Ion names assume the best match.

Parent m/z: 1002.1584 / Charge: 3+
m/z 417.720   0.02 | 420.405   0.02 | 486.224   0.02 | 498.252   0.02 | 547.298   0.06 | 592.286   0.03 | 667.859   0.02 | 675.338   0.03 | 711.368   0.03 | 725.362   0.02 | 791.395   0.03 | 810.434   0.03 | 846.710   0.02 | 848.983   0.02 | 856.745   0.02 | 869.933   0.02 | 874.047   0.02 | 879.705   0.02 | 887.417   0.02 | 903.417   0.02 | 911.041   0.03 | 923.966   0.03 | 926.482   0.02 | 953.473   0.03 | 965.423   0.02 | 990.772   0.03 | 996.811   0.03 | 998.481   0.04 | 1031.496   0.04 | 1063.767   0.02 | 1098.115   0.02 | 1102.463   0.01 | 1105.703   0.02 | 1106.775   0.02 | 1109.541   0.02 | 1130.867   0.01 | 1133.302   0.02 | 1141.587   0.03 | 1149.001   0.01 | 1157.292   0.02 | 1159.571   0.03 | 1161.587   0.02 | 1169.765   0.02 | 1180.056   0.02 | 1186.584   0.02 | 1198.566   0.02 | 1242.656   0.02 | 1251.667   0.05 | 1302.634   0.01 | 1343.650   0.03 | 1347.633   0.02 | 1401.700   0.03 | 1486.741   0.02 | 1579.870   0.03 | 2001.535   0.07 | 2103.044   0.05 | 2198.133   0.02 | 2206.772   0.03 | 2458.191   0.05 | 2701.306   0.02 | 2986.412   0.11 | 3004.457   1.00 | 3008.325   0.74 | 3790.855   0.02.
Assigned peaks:
* 675.34 = y6
* 1031.50 = y9
* 1159.57 = y10
* 1401.70 = y12
* 2458.19 = b20
* 2701.31 = b23
* 3004.46 = parent
Candidates:
#1 M[Oxidation]KGKDNFLFITYEELQQDLQGSVER - probable, 90%
Modified residues: oxidation on M1 | Elemental formula: C132H206N34O44S | Calculated monoisotopic mass: 3003.4648 Da | Precursor error: -3.8 ppm | Bonds covered: 6 of 24 | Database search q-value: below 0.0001 | From protein: Sulfotransferase 2B1 (SULT2B1, O00204) | Position in protein: 199-223 | Organism: Homo sapiens | Precursor neutral mass: 3003.453 Da | Order not shown by the fragments: M1-E13, E14-L15, Q17-L19, G21-V23, E24-R25

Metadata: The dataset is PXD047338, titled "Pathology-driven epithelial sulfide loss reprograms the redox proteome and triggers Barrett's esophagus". The sample was sourced from Homo sapiens. The sample: material: esophageal biopsy. Digestion of the proteins employed trypsin. For these measurements the instrument was timsTOF Pro 2.